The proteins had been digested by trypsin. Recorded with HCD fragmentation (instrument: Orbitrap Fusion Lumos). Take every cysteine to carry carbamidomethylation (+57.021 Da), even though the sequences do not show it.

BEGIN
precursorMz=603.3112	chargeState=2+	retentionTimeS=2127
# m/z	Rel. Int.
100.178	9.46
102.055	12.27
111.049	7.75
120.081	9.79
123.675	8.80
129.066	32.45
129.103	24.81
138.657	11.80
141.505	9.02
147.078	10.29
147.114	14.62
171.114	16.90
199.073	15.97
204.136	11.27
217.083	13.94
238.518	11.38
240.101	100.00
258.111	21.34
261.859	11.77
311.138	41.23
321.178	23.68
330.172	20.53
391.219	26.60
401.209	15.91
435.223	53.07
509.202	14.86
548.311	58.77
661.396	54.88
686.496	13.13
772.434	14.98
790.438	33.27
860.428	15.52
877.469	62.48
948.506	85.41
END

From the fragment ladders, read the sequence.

For precursor m/z 603.3112 and charge 2+: neutral mass 1204.608 Da.

y fragments, read from the C-terminus, starting with one water and one proton (19.018):
y1 147.114: +128.096 = K
y3 321.178: +174.064 = maybe S + S
y4 435.223: +114.045 = N
y5 548.311: +113.088 = L/I
y6 661.396: +113.085 = L/I
y7 790.438: +129.042 = E
y8 877.469: +87.031 = S
y9 948.506: +71.037 = A
Remaining mass between the last y ion and MH+: 257.11 = a gap that fits A + W, or E + Q (order open)

Putting the steps together: <gap 257.11>ASELLN<gap 174.064>K. This is not a full sequence. L = Leu or Ile.

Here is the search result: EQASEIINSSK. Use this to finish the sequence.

257.11: EQ, 257.101 by calculation
174.064: SS, 174.064 by calculation
The whole peptide comes to 1204.594 Da, against 1204.608 measured.

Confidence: confident
Assignments:
147.114,y(1)
321.178,y(3)
435.223,y(4)
548.311,y(5)
661.396,y(6)
790.438,y(7)
877.469,y(8)
948.506,y(9)
258.111,b(2)
129.103,y(1)-H2O
772.434,y(7)-H2O
240.101,b(2)-H2O
311.138,b(3)-H2O
102.055,a(1)
199.073,int(SE-H2O)
217.083,int(SE)
401.209,int(ASEI)